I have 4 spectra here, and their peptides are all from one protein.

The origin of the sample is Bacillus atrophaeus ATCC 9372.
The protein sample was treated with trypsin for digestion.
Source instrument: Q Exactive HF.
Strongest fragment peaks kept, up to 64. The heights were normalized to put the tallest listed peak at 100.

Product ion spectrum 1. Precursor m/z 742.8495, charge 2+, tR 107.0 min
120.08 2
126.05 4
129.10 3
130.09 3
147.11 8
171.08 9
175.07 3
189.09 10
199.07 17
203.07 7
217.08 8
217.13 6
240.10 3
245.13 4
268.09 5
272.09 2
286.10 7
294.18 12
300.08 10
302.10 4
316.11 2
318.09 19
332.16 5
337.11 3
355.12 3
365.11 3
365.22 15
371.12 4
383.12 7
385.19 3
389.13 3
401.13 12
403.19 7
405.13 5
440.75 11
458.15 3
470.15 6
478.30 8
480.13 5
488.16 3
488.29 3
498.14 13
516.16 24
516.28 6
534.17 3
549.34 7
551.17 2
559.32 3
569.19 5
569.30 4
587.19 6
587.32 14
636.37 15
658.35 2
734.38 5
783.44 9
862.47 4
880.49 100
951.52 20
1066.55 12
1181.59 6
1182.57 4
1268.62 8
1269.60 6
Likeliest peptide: ESSDDAPFSALAFK (confidence 0.99)
Marked peaks:
120.08 2 immonium F
126.05 4 ?
129.10 3 y1-H2O
130.09 3 y1-NH3
147.11 8 y1
171.08 9 ?
175.07 3 int. SS
189.09 10 a2
199.07 17 b2-H2O
203.07 7 int. SD
217.08 8 b2
217.13 6 int. PF-CO
240.10 3 ?
245.13 4 int. PF
268.09 5 ?
272.09 2 ?
286.10 7 b3-H2O
294.18 12 y2
300.08 10 int. SDD-H2O
302.10 4 int. DDA
316.11 2 ?
318.09 19 int. SDD
332.16 5 int. PFS
337.11 3 ?
355.12 3 ?
365.11 3 ?
365.22 15 y3
371.12 4 ?
383.12 7 ?
385.19 3 ?
389.13 3 int. SDDA
401.13 12 b4-H2O
403.19 7 int. APFS
405.13 5 int. SSDD
440.75 11 y8++
458.15 3 ?
470.15 6 ?
478.30 8 y4
480.13 5 ?
488.16 3 ?
488.29 3 ?
498.14 13 ?
516.16 24 b5-H2O
516.28 6 int. PFSAL
534.17 3 b5
549.34 7 y5
551.17 2 ?
559.32 3 ?
569.19 5 ?
569.30 4 ?
587.19 6 b6-H2O
587.32 14 int. PFSALA
636.37 15 y6
658.35 2 ?
734.38 5 ?
783.44 9 y7
862.47 4 y8-H2O
880.49 100 y8
951.52 20 y9
1066.55 12 y10
1181.59 6 y11
1182.57 4 ?
1268.62 8 y12
1269.60 6 ?

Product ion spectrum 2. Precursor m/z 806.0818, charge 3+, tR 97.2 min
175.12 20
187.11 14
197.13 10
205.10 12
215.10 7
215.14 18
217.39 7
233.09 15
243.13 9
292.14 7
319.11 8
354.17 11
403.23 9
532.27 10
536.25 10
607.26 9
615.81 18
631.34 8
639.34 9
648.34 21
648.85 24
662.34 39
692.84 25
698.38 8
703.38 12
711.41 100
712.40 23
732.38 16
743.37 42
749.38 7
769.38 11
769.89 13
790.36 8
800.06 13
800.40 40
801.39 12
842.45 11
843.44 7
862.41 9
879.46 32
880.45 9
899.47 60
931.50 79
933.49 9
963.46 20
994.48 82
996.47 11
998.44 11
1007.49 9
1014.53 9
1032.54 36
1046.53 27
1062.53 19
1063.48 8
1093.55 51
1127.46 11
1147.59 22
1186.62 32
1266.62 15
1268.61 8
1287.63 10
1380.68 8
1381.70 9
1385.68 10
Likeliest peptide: GYRVNIIDTPGHVDFTVEVER (confidence 0.99)
Marked peaks:
175.12 20 y1
187.11 14 int. VD-CO
197.13 10 ?
205.10 12 ?
215.10 7 int. VD
215.14 18 ?
217.39 7 ?
233.09 15 ?
243.13 9 ?
292.14 7 int. PGH
319.11 8 ?
354.17 11 ?
403.23 9 y3
532.27 10 y4
536.25 10 ?
607.26 9 ?
615.81 18 y10++
631.34 8 y5
639.34 9 ?
648.34 21 ?
648.85 24 ?
662.34 39 b12++
692.84 25 y12++
698.38 8 ?
703.38 12 b6
711.41 100 ?
712.40 23 ?
732.38 16 y6
743.37 42 y13++
749.38 7 ?
769.38 11 b14++
769.89 13 b14++ isotope
790.36 8 ?
800.06 13 prec-H2O+++
800.40 40 prec-NH3+++
801.39 12 ?
842.45 11 ?
843.44 7 ?
862.41 9 ?
879.46 32 y7
880.45 9 ?
899.47 60 ?
931.50 79 b8
933.49 9 ?
963.46 20 ?
994.48 82 y8
996.47 11 ?
998.44 11 ?
1007.49 9 b18++
1014.53 9 b9-H2O
1032.54 36 b9
1046.53 27 ?
1062.53 19 ?
1063.48 8 ?
1093.55 51 y9
1127.46 11 ?
1147.59 22 ?
1186.62 32 b11
1266.62 15 ?
1268.61 8 ?
1287.63 10 y11
1380.68 8 ?
1381.70 9 ?
1385.68 10 ?
Further peaks fit a co-eluting peptide: AC(+57.02)SFTFGMPPAATVR (2+), giving b3 319.11, y7 711.41, y8 842.45, y9 899.47, y10 1046.53, y11 1147.59, y13 1381.70

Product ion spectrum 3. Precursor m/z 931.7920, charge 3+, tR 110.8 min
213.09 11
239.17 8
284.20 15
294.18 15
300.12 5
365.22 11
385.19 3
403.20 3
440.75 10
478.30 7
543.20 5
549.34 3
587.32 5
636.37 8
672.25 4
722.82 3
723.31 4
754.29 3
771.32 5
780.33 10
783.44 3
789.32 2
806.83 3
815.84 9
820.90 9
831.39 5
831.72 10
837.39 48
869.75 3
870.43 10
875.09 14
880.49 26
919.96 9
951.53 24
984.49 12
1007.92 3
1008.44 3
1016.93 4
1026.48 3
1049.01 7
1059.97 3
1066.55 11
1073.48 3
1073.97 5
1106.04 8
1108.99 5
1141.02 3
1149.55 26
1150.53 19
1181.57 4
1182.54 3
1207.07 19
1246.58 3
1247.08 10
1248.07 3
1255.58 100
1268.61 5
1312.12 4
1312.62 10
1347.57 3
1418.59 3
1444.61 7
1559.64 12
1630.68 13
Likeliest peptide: GILPDSNEEVVRESSDDAPFSALAFK (confidence 0.99)
Marked peaks:
213.09 11 int. PD
239.17 8 ?
284.20 15 b3
294.18 15 y2
300.12 5 int. PDS
365.22 11 y3
385.19 3 ?
403.20 3 int. APFS
440.75 10 y8++
478.30 7 y4
543.20 5 int. PDSNE
549.34 3 y5
587.32 5 int. PFSALA
636.37 8 y6
672.25 4 int. PDSNEE
722.82 3 ?
723.31 4 ?
754.29 3 ?
771.32 5 ?
780.33 10 ?
783.44 3 y7
789.32 2 ?
806.83 3 ?
815.84 9 ?
820.90 9 y15++
831.39 5 ?
831.72 10 ?
837.39 48 y23+++
869.75 3 ?
870.43 10 y16++
875.09 14 ?
880.49 26 y8
919.96 9 y17++
951.53 24 y9
984.49 12 y18++
1007.92 3 ?
1008.44 3 ?
1016.93 4 ?
1026.48 3 ?
1049.01 7 y19++
1059.97 3 ?
1066.55 11 y10
1073.48 3 ?
1073.97 5 ?
1106.04 8 ?
1108.99 5 ?
1141.02 3 y21-NH3++
1149.55 26 y21++
1150.53 19 ?
1181.57 4 y11
1182.54 3 ?
1207.07 19 y22++
1246.58 3 y23-H2O++
1247.08 10 y23-NH3++
1248.07 3 ?
1255.58 100 y23++
1268.61 5 y12
1312.12 4 y24++
1312.62 10 y24++ isotope
1347.57 3 ?
1418.59 3 ?
1444.61 7 ?
1559.64 12 ?
1630.68 13 ?

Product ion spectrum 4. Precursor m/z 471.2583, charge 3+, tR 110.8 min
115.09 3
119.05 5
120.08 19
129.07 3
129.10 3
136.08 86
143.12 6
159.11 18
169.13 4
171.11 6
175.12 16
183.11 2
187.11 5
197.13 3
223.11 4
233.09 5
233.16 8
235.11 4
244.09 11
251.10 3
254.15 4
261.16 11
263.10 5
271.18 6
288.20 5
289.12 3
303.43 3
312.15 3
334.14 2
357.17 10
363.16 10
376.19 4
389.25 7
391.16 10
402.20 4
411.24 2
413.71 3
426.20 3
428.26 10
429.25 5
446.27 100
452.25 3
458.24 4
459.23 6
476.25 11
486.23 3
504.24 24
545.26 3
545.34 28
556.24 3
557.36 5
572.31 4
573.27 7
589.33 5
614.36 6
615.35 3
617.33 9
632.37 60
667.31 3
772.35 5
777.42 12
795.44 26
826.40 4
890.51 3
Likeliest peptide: IGADFLYSVGTLR (confidence 0.99)
Marked peaks:
115.09 3 ?
119.05 5 ?
120.08 19 immonium F
129.07 3 int. GA
129.10 3 ?
136.08 86 immonium Y
143.12 6 a2
159.11 18 int. SV-CO
169.13 4 ?
171.11 6 b2
175.12 16 y1
183.11 2 ?
187.11 5 int. SV
197.13 3 ?
223.11 4 int. YS-CO
233.09 5 int. YS-H2O
233.16 8 int. FL-CO
235.11 4 int. DF-CO
244.09 11 int. GAD
251.10 3 int. YS
254.15 4 ?
261.16 11 int. FL
263.10 5 int. DF
271.18 6 y2-NH3
288.20 5 y2
289.12 3 ?
303.43 3 ?
312.15 3 ?
334.14 2 int. ADF
357.17 10 b4
363.16 10 ?
376.19 4 int. DFL
389.25 7 y3
391.16 10 int. GADF
402.20 4 ?
411.24 2 ?
413.71 3 ?
426.20 3 ?
428.26 10 y4-H2O
429.25 5 y4-NH3
446.27 100 y4
452.25 3 ?
458.24 4 ?
459.23 6 ?
476.25 11 a5
486.23 3 b5-H2O
504.24 24 b5
545.26 3 ?
545.34 28 y5
556.24 3 ?
557.36 5 ?
572.31 4 ?
573.27 7 ?
589.33 5 a6
614.36 6 y6-H2O
615.35 3 ?
617.33 9 b6
632.37 60 y6
667.31 3 ?
772.35 5 ?
777.42 12 y7-H2O
795.44 26 y7
826.40 4 ?
890.51 3 y8-H2O

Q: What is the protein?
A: Elongation factor G (fusA, A0ABN3ZF15).

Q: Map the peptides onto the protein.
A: GYRVNIIDTPGHVDFTVEVER (74-94), IGADFLYSVGTLR (140-152), GILPDSNEEVVRESSDDAPFSALAFK (289-314), ESSDDAPFSALAFK (301-314).

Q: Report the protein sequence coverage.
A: Sequence coverage: 60/692 residues, 9%.